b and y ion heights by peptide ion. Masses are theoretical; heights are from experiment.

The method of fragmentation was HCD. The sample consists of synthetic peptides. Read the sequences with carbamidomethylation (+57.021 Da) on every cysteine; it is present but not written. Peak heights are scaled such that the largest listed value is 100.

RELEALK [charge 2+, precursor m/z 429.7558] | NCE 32
147.113;53 = y1,260.197;11 = y2,286.151;3 = b2,331.234;6 = y3,399.235;7 = b3,460.277;2 = y4,528.278;55 = b4,599.315;100 = b5
712.399;43 = b6

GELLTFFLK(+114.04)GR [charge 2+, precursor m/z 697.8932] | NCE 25
175.119;3 = y1,187.071;11 = b2,232.140;23 = y2,300.155;58 = b3,413.239;17 = b4,441.253;2 = y6 2+,474.278;25 = y3,491.777;5 = y7 2+
514.287;17 = b5,548.319;14 = y8 2+,587.362;26 = y4,604.861;15 = y9 2+,661.356;8 = b6,669.382;3 = y10 2+,734.431;49 = y5,808.424;6 = b7
881.499;61 = y6,921.508;5 = b8,982.547;100 = y7,1095.631;22 = y8,1163.646;9 = b9,1208.715;3 = y9,1220.667;1 = b10

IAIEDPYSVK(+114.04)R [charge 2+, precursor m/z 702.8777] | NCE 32
175.119;5 = y1,185.128;28 = b2,298.213;8 = b3,417.257;4 = y2,427.255;3 = b4,432.240;11 = y6 2+,489.754;4 = y7 2+,516.325;3 = y3
542.282;3 = b5,554.275;1 = y8 2+,603.357;9 = y4,610.817;3 = y9 2+,646.336;1 = y10 2+,766.421;7 = y5,863.473;100 = y6,978.500;34 = y7
1107.543;35 = y8,1220.627;11 = y9,1291.664;5 = y10

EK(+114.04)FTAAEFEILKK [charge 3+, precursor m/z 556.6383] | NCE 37
147.113;57 = y1,275.208;100 = y2,372.188;25 = b2,388.292;69 = y3,389.247;26 = y6 2+,501.376;63 = y4,519.256;26 = b3,630.419;77 = y5
691.341;19 = b5,762.378;36 = b6,777.487;84 = y6,891.421;20 = b7,906.529;27 = y7,977.567;28 = y8,1048.604;20 = y9

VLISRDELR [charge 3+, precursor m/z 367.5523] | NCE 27
175.119;5 = y1,213.160;5 = b2,288.203;13 = y2,388.206;11 = y6 2+,417.246;3 = y3,444.749;100 = y7 2+,501.291;60 = y8 2+,532.273;1 = y4

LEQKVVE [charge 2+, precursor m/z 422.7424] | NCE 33
148.060;100 = y1,243.134;59 = b2,247.129;33 = y2,299.682;2 = b5 2+,346.197;3 = y3,371.193;25 = b3,474.292;36 = y4,499.287;17 = b4
598.356;55 = b5,602.351;36 = y5,697.424;9 = b6,731.393;27 = y6

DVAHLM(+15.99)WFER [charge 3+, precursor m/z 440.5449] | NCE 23
175.119;2 = y1,215.103;10 = b2,304.162;5 = y2,435.202;1 = b7 2+,451.230;7 = y3,517.747;7 = y7 2+,536.283;2 = b5,553.266;100 = y8 2+
602.800;3 = y9 2+,637.309;7 = y4,683.318;4 = b6,784.345;3 = y5,897.429;7 = y6

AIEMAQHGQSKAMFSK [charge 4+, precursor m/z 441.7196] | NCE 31
147.113;39 = y1,185.128;44 = b2,234.145;37 = y2,314.171;2 = b3,356.197;3 = y6 2+,374.190;2 = y10 3+,381.213;29 = y3,399.713;5 = y7 2+
440.556;14 = y12 3+,484.236;19 = y13 3+,492.253;28 = y9 2+,512.254;24 = y4,516.249;11 = b5,560.782;100 = y10 2+,583.291;46 = y5,591.290;3 = b11 2+
624.811;9 = y11 2+,660.330;66 = y12 2+,711.386;4 = y6,725.850;17 = y13 2+,781.366;7 = b7,790.371;8 = y14 2+,798.418;14 = y7,983.498;25 = y9
1120.557;9 = y10

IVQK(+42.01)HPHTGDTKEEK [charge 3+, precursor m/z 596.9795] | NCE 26
213.160;24 = b2,276.155;5 = y2,341.218;6 = b3,511.324;2 = b4,571.278;17 = y10 2+,578.299;2 = b10 2+,639.807;11 = y11 2+,648.383;2 = b5
724.860;35 = y12 2+,757.392;9 = b13 2+,788.889;100 = y13 2+,821.913;3 = b14 2+,838.424;47 = y14 2+,1044.496;2 = y9,1141.548;3 = y10

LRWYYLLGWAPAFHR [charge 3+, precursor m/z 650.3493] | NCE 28
175.119;12 = y1,314.172;44 = y5 2+,349.690;10 = y6 2+,459.246;6 = y3,471.241;10 = y8 2+,527.783;5 = y9 2+,530.283;6 = y4,533.298;5 = b8 2+
626.337;8 = b9 2+,627.336;100 = y5,661.856;5 = b10 2+,698.373;25 = y6,782.398;15 = b5,884.453;10 = y7,895.482;18 = b6,941.474;18 = y8
1008.567;16 = b7,1054.558;5 = y9,1065.588;28 = b8,1251.667;7 = b9,1322.704;10 = b10

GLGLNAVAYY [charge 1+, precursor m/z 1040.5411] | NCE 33
171.113;26 = b2,182.081;2 = y1,228.134;56 = b3,341.218;31 = b4,345.145;27 = y2,416.182;5 = y3,455.261;39 = b5,515.250;4 = y4
526.298;100 = b6,625.367;46 = b7,696.404;26 = b8,700.330;1 = y6,859.467;9 = b9

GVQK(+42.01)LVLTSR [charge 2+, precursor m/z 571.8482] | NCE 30
157.097;20 = b2,175.119;12 = y1,262.151;18 = y2,285.156;26 = b3,363.199;37 = y3,455.261;31 = b4,476.283;78 = y4,484.792;93 = b9 2+
493.803;29 = y8 2+,568.345;22 = b5,575.351;87 = y5,667.414;13 = b6,688.435;100 = y6,858.541;72 = y7,986.599;31 = y8

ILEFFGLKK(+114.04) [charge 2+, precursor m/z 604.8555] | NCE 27
227.175;62 = b2,261.156;9 = y1,353.716;2 = y5 2+,356.218;31 = b3,389.251;14 = y2,427.250;2 = y6 2+,491.771;7 = y7 2+,502.335;7 = y3
503.286;8 = b4,548.313;14 = y8 2+,559.356;47 = y4,650.355;4 = b5,706.425;57 = y5,820.460;2 = b7,853.493;61 = y6,982.536;100 = y7
1095.620;17 = y8

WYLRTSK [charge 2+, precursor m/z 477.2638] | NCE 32
147.113;16 = y1,234.145;4 = y2,335.193;3 = y3,350.150;8 = b2,384.224;4 = y6 2+,491.294;11 = y4,604.378;94 = y5,619.335;3 = b4
720.383;3 = b5,767.441;100 = y6,807.415;7 = b6